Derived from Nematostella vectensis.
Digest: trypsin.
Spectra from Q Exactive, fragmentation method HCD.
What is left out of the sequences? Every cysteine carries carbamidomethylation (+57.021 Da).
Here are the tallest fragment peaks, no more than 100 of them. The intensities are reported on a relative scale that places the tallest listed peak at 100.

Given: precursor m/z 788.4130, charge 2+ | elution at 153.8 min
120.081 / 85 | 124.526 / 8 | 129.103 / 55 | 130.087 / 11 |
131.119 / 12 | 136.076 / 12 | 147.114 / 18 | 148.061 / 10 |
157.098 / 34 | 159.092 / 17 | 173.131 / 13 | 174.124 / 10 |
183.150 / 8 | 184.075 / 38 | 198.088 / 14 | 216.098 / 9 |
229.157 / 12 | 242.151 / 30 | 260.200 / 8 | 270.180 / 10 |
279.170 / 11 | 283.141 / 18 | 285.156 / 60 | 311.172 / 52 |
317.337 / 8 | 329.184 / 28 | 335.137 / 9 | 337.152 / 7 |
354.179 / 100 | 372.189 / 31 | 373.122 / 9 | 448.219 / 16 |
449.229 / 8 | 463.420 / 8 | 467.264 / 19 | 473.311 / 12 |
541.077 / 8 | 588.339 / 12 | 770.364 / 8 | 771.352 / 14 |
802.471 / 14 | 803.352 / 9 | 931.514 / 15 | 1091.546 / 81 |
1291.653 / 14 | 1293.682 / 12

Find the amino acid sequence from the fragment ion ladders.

The 2+ precursor at m/z 788.4130 corresponds to a neutral mass of 1574.811 Da.

y series, read from the C-terminus, beginning at water plus a proton (19.018):
y1 147.114: +128.096 = K
y2 260.200: +113.086 = L/I
y4 473.311: +213.111 = a mass that would fit G + R, or N + V
y5 588.339: +115.028 = D
y7 802.471: +214.132 = a mass that would fit L/I + T
y8 931.514: +129.043 = E
y9 1091.546: +160.032 = C(+57.02)
y11 1291.653: +200.107 = a mass that would fit L/I + S, or T + V
From the end of the y ladder to the whole peptide (MH+): 284.17 = a mass that would fit Q + R

b series read N-terminus first; origin at a proton (1.007):
b ion 157.098: +156.091 = a mass that would fit R, or G + V
b ion 285.156: +128.058 = Q
b ion 372.189: +87.033 = S

Given the precursor mass, the b ion at 372.189 and the y ion at 1091.546 break bonds that are 113.09 apart: L/I

Sequence with mass gaps: (156.091 Da)QSLCE(214.132 Da)D(213.111 Da)LK. L stands for leucine or isoleucine, which have the same mass.

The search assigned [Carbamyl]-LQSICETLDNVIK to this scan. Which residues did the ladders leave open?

156.091: [Carbamyl]-L, 156.090 by calculation
214.132: TL, 214.132 by calculation
213.111: NV, 213.111 by calculation
Its calculated mass is 1574.797 Da, and the precursor gives 1574.811.

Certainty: probable
Annotation: 129.103 -> a1, 130.087 -> y1-NH3, 147.114 -> y1, 157.098 -> b1, 198.088 -> QS-H2O internal, 216.098 -> QS internal, 260.200 -> y2, 285.156 -> b2, 311.172 -> QSI-H2O internal, 329.184 -> QSI internal, 354.179 -> b3-H2O, 372.189 -> b3, 467.264 -> b4-H2O, 473.311 -> y4, 588.339 -> y5, 802.471 -> y7, 931.514 -> y8, 1091.546 -> y9, 1291.653 -> y11